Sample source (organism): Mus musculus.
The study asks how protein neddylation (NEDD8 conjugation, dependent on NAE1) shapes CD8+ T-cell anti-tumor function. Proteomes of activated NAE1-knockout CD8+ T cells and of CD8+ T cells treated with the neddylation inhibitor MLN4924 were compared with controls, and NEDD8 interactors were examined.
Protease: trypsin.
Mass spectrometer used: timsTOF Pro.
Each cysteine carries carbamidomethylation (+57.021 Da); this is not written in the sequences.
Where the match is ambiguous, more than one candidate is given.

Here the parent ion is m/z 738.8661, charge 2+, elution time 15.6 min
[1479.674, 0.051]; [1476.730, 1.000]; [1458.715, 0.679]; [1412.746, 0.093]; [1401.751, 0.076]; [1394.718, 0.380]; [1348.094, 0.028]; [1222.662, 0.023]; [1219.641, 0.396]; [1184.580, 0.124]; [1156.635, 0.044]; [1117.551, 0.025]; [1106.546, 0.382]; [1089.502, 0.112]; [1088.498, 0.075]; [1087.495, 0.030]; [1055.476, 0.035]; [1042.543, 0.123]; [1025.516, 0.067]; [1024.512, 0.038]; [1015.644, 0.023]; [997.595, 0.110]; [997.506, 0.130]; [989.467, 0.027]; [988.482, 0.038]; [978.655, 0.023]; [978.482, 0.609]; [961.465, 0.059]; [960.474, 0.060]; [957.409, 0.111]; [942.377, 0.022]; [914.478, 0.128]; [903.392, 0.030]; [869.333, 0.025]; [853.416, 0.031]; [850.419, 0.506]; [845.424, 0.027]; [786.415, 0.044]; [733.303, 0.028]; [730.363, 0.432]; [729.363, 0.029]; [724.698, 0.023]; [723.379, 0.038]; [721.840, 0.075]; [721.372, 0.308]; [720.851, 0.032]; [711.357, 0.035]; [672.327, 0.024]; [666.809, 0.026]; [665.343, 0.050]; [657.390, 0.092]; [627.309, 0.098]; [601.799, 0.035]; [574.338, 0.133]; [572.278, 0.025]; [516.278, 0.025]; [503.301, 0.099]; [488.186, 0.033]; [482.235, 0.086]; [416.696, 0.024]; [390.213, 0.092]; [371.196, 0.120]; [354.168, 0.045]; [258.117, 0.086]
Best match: QELQQEM(+15.99)ALQSR
Certainty: 99%
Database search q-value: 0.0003; Residues the ladder does not order: Q1-E2, Q10-R12
Peak assignments:
390.21	y3
503.30	y4
574.34	y5
721.37	y6
850.42	y7
978.48	y8
1106.55	y9
1219.64	y10
371.20	b3
627.31	b5
903.39	b7
1087.50	b9
786.42	y7-CH4SO
416.70	y7-H2O^2+
914.48	y8-CH4SO
960.47	y8-H2O
961.47	y8-NH3
1042.54	y9-CH4SO
1088.50	y9-H2O
1089.50	y9-NH3
601.80	y10-NH3^2+
354.17	b3-NH3
482.24	b4-NH3
957.41	b8-NH3
730.36	parent-NH3^2+
1476.73	parent